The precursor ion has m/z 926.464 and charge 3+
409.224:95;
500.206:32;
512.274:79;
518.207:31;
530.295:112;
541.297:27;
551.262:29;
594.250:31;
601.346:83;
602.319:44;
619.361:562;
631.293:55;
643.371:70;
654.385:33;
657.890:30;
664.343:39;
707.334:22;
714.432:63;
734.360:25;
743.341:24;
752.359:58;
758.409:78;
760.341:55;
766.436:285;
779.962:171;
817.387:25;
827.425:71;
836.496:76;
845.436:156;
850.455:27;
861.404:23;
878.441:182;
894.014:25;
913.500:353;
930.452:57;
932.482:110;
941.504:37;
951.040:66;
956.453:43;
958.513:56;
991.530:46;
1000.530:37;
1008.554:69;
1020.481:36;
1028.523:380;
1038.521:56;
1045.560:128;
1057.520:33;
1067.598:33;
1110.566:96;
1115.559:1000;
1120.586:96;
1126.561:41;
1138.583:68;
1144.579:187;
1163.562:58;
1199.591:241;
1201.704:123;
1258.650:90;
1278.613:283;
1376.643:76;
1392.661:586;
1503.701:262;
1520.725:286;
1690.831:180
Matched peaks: 409.224 -> y3; 512.274 -> b5-H2O; 601.346 -> y5-H2O; 619.361 -> y5; 643.371 -> b6; 752.359 -> y12-NH3²⁺; 766.436 -> y6; 827.425 -> b8-H2O; 845.436 -> b8; 913.500 -> y7; 958.513 -> b9; 1028.523 -> y8; 1115.559 -> y9; 1126.561 -> b11-H2O; 1144.579 -> b11; 1278.613 -> y10; 1392.661 -> y11; 1503.701 -> y12-NH3; 1520.725 -> y12; 1690.831 -> y14
Ranked matches: {"TLISDISDIEGIQNYSDFFPLFSR": "99%"}
Modifications: none
Chemical formula: C127H189N29O41
Share of listed intensity explained: 64%
Backbone bonds with an ion: 14 of 23
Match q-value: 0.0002
Neutral mass: 2776.370 Da
Order taken from the database: T1-I6, S7-D8, P20-L21, F22-R24

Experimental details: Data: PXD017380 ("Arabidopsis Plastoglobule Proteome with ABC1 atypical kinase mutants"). The specimen is from Arabidopsis thaliana. Proteolysis: trypsin. Analysis was carried out on Q Exactive.